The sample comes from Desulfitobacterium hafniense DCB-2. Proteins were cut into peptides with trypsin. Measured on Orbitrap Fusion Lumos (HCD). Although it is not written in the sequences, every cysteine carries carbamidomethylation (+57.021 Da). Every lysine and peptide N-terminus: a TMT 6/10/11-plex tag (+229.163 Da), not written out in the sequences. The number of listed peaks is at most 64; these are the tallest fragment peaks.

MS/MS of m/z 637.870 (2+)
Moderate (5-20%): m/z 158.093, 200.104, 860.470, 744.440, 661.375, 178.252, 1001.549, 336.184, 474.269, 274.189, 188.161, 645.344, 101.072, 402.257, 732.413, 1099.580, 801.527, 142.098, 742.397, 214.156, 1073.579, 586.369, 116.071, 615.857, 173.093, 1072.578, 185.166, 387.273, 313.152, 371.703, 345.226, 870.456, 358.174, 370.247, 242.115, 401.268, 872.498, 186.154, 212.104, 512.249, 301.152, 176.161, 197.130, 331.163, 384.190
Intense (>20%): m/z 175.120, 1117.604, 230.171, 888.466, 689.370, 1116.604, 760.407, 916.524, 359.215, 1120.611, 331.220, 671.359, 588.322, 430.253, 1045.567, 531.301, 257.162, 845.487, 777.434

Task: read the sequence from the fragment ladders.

Precursor m/z 637.870, charge 2+, neutral mass 1273.725 Da.

y series (read from the C-terminus; start 19.018, water plus a proton):
y1 175.120: +156.102 = R
y2 274.189: +99.069 = V
y3 387.273: +113.084 = L/I
y5 586.369: +199.096 = perhaps A + Q (order unknown)
y7 744.440: +158.071 = perhaps A + S, or G + T (order unknown)
y8 845.487: +101.047 = T
y9 916.524: +71.037 = A
Mass difference, last y ion to MH+: 358.21 = E with the terminal +229.16

b ions in order from the N-terminus, measured from a proton (1.007):
b1 359.215: +358.208 = E with the terminal +229.16
b2 430.253: +71.038 = A
b3 531.301: +101.048 = T
b4 588.322: +57.021 = G
b5 689.370: +101.048 = T
b6 760.407: +71.037 = A
b7 888.466: +128.059 = Q
b8 1001.549: +113.083 = L/I
MH+ minus water minus the last b ion: 255.17 = perhaps R + V (order unknown)

So the match is EATGTAQIVR, and its mass works out to 1273.719 Da. The ladders do not distinguish L from I.

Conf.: 0.99
Fragment ions: 101.072 [imm. Q]; 158.093 [y1-NH3]; 173.093 [internal-AT]; 175.120 [y1]; 200.104 [internal-AQ]; 230.171 [cleaved tag]; 257.162 [y2-NH3]; 274.189 [y2]; 301.152 [internal-TAQ]; 331.163 [internal-ATGT]; 331.220 [a1]; 358.174 [internal-GTAQ]; 359.215 [b1]; 370.247 [y3-NH3]; 387.273 [y3]; 402.257 [a2]; 430.253 [b2]; 531.301 [b3]; 586.369 [y5]; 588.322 [b4]; 661.375 [a5]; 671.359 [b5-H2O]; 689.370 [b5]; 732.413 [a6]; 742.397 [b6-H2O]; 744.440 [y7]; 760.407 [b6]; 845.487 [y8]; 860.470 [a7]; 870.456 [b7-H2O]; 888.466 [b7]; 916.524 [y9]; 1001.549 [b8]